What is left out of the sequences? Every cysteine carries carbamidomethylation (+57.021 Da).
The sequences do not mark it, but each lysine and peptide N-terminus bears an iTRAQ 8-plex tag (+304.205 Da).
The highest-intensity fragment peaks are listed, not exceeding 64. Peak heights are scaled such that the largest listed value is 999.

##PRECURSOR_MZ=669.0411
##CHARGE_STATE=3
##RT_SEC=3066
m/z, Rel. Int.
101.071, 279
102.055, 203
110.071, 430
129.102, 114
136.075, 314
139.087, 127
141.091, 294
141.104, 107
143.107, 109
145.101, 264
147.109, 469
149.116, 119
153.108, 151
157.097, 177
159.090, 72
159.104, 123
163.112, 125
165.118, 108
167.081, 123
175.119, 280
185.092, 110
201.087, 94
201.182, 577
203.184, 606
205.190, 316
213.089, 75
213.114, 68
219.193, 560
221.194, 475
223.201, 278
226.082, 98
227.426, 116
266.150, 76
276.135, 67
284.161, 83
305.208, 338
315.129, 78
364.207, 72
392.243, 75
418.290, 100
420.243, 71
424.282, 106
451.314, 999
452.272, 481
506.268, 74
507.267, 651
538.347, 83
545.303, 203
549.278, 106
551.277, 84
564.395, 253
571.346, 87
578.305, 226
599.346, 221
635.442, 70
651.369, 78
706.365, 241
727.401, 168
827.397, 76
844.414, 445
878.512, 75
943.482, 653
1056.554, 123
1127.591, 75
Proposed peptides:
* FFQTDIAENALK (secure, 99%)
PTMs: only the fixed ones | Elemental formula: C78[13C]14H145N21[15N]2O26 | Mass error: -6.3 ppm | Cleavages seen: 9 of 11 | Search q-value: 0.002 | Measured neutral mass: 2004.101 Da | Residues the ladder does not order: T4-D5, E8-N9
Fragment matches:
ion	m/z
y1	451.314
y2	564.395
y3	635.442
y5	878.512
b1	452.272
b2	599.346
b3	727.401
b5	943.482
b6	1056.554
b7	1127.591
a1	424.282
a2	571.346
internal AEN	315.129
immonium Q	101.071
immonium E	102.055
tag ion	305.208

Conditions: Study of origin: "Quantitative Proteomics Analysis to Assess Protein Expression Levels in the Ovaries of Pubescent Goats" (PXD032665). Source organism: Capra hircus. The sample: strain: Anhui white goat; material: ovary; itraq mix: prepubertal and pubertal ovaries. enzyme=trypsin. Which instrument? Q Exactive HF.